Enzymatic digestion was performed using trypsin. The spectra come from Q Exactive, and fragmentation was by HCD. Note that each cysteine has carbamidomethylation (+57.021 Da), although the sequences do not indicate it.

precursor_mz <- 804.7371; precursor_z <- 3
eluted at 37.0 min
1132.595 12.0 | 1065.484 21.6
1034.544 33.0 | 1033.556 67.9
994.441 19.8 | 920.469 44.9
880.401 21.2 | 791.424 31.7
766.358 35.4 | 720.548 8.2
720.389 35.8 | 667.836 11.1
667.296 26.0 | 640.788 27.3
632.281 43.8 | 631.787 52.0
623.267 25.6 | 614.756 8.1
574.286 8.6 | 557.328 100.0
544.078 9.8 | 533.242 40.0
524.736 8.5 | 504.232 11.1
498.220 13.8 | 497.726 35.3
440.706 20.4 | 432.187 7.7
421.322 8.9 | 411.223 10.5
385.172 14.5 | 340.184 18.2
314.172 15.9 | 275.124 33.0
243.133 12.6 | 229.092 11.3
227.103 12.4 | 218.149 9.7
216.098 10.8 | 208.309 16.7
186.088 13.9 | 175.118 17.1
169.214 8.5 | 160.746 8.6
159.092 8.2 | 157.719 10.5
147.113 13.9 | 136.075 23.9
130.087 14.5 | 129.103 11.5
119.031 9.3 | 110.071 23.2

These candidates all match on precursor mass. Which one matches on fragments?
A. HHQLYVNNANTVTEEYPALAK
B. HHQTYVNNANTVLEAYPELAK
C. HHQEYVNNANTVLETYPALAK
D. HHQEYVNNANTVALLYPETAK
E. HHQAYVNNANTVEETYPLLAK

B, which is HHQTYVNNANTVLEAYPELAK.

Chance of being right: 0.99
What each peak is:
* 110.07 = Imm-H
* 129.10 = y1-18
* 130.09 = y1-17
* 136.08 = Imm-Y
* 147.11 = y1
* 186.09 = NA internal
* 216.10 = NT internal
* 218.15 = y2
* 227.10 = PE internal
* 229.09 = NN internal
* 243.13 = LE internal
* 275.12 = b2
* 314.17 = LEA internal
* 340.18 = PEL internal
* 385.17 = b3-18
* 411.22 = PELA internal
* 432.19 = b7-17^2
* 440.71 = b7^2
* 497.73 = b8^2
* 504.23 = b4
* 524.74 = b9-17^2
* 533.24 = b9^2
* 557.33 = y5
* 631.79 = b11-18^2
* 632.28 = b11-17^2
* 640.79 = b11^2
* 667.30 = b5
* 720.39 = y6
* 766.36 = b6
* 791.42 = y7
* 880.40 = b7
* 920.47 = y8
* 994.44 = b8
* 1033.56 = y9
* 1065.48 = b9